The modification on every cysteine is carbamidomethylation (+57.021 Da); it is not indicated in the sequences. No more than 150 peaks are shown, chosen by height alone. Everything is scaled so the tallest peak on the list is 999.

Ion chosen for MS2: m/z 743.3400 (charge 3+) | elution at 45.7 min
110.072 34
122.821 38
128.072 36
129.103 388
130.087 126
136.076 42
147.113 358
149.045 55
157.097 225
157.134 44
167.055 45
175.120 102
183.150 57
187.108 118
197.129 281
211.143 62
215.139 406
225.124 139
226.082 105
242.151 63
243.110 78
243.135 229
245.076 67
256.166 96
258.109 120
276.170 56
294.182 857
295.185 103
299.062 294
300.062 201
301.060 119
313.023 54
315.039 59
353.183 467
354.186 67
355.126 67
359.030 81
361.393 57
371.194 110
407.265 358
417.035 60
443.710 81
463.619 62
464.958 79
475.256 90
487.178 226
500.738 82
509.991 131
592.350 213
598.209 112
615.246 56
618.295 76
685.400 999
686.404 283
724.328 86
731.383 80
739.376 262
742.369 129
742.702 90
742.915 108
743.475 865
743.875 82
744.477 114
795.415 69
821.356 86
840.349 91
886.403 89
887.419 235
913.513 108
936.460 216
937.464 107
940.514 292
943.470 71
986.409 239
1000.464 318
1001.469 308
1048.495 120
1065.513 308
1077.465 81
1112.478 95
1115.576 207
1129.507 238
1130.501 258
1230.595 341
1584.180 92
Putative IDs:
1) ELQENQDEIENM[Oxidation]MNSIFK - fairly confident, 85%
Mods: oxidation on M12
Molecular formula: C92H146N24O36S2
Monoisotopic mass: 2226.9773 Da
Error: +9.4 ppm
Matched intensity: 45%
Residues whose order the peaks leave open: E1-L2, E4-E8, M13-S15
Ion assignments:
y2: 294.182
b3-18: 353.183
a2: 215.139
y1-18: 129.103
y1: 147.113
y3: 407.265
y8: 1000.464
y8 isotope: 1001.469
y9-64: 1065.513
y6: 739.376
y9 isotope: 1130.501
b8: 986.409
y9: 1129.507
b2: 243.135
internal ENQD: 487.178
y8-64: 936.460
b2-18: 225.124
y1-17: 130.087
b3: 371.194
y8-64 isotope: 937.464
y2 isotope: 295.185
y9-17: 1112.478
b7-17: 840.349
b6-18: 724.328
y8^2: 500.738
y7^2: 443.710
b3-18 isotope: 354.186
y2-18: 276.170

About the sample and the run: The sample was prepared from Homo sapiens. Cleaved with trypsin. Which fragmentation method? HCD.